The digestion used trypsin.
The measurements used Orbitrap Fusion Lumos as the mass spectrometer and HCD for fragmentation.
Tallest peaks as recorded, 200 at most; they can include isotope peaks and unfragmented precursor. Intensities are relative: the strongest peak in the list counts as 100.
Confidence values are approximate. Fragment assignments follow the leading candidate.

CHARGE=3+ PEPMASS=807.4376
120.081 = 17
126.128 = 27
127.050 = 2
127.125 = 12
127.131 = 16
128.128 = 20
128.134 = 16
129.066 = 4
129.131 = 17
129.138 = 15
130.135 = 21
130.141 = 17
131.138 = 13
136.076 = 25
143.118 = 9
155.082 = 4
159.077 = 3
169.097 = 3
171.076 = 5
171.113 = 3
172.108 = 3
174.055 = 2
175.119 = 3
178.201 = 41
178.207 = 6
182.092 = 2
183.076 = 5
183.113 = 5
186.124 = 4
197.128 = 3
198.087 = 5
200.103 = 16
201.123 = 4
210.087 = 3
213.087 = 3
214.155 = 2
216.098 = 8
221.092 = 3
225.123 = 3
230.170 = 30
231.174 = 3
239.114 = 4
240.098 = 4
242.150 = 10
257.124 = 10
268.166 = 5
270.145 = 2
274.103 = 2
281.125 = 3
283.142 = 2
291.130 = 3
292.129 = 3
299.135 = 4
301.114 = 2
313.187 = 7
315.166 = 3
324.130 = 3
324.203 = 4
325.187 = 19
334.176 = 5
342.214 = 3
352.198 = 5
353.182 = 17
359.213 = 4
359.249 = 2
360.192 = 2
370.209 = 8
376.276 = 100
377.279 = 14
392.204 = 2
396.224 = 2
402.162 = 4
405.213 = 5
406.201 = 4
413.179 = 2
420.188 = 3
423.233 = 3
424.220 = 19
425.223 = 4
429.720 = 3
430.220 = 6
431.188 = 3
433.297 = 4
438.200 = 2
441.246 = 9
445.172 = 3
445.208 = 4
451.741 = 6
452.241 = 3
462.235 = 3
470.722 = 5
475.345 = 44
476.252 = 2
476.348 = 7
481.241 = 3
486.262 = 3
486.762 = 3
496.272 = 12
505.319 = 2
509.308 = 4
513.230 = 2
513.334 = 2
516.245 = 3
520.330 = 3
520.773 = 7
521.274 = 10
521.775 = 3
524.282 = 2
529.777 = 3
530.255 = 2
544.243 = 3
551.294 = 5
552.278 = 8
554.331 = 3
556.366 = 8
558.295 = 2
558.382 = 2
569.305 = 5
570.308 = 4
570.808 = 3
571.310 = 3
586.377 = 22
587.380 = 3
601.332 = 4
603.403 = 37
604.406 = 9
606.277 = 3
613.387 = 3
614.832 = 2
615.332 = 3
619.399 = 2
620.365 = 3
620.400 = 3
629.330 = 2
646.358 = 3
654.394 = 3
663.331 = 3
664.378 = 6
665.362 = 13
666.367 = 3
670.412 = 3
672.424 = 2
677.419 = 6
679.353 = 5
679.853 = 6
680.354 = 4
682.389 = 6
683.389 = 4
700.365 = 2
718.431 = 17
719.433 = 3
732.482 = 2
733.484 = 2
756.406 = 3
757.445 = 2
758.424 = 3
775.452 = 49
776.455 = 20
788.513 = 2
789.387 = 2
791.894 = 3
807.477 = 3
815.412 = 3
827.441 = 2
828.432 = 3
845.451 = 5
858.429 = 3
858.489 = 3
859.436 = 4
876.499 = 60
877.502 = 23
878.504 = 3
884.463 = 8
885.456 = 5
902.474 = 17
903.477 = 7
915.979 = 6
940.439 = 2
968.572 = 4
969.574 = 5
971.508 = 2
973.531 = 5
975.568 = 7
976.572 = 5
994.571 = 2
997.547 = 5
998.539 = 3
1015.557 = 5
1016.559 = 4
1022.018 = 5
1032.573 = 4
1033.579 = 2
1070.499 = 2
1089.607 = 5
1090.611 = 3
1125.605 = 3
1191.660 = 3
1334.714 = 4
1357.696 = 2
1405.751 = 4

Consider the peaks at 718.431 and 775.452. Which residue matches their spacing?
gap=57.021; residue=glycine (G); residue mass=57.021

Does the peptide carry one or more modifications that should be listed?
Yep: a TMT 6/10/11-plex tag on K22.

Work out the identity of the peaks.
376.276 y1
475.345 y2
603.403 y3
718.431 y4
775.452 y5
876.499 y6
975.568 y7
1089.607 y8
1334.714 y11
1405.751 y12
200.103 b2
257.124 b3
370.209 b4
441.246 b5
569.305 b6
682.389 b7
845.451 b8
902.474 b9
1015.557 b10
359.249 y1-NH3
586.377 y3-NH3
757.445 y5-H2O
758.424 y5-NH3
858.489 y6-H2O
182.092 b2-H2O
183.076 b2-NH3
239.114 b3-H2O
240.098 b3-NH3
352.198 b4-H2O
353.182 b4-NH3
423.233 b5-H2O
424.220 b5-NH3
551.294 b6-H2O
552.278 b6-NH3
664.378 b7-H2O
665.362 b7-NH3
827.441 b8-H2O
828.432 b8-NH3
884.463 b9-H2O
997.547 b10-H2O
1125.605 b12-H2O
172.108 a2
342.214 a4
654.394 a7
129.066 internal-AG
143.118 internal-GI-CO
159.077 internal-TG
171.113 internal-GI
183.113 internal-VT-H2O
198.087 internal-TN-H2O
201.123 internal-VT
214.155 internal-QL-CO
216.098 internal-TN
221.092 internal-YG
242.150 internal-QL
274.103 internal-TGD
301.114 internal-GDQ
313.187 internal-IAQ
315.166 internal-TNV
334.176 internal-LYG
402.162 internal-TGDQ
405.213 internal-QLY
462.235 internal-QLYG
476.252 internal-AQLY
136.076 immonium Y
230.170 intact tag
126.128 tag reporter
127.125 tag reporter
127.131 tag reporter
128.128 tag reporter
128.134 tag reporter
129.131 tag reporter
129.138 tag reporter
130.135 tag reporter
130.141 tag reporter
131.138 tag reporter
231.174 intact tag 13C
377.279 y1 13C
425.223 b5-NH3 13C
476.348 y2 13C
587.380 y3-NH3 13C
604.406 y3 13C
666.367 b7-NH3 13C
683.389 b7 13C
719.433 y4 13C
776.455 y5 13C
877.502 y6 13C
878.504 y6 13C2
903.477 b9 13C
976.572 y7 13C
1016.559 b10 13C
1090.611 y8 13C

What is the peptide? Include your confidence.
QAGIAQLYGIAGSTNVTGDQVK(tmt)
Confidence: 99%

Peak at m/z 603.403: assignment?
m/z: 603.403 | Ion: y3 | Description: the last 3 residues (QVK), charge 1+

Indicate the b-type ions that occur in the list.
b2, b3, b4, b5, b6, b7, b8, b9 and b10.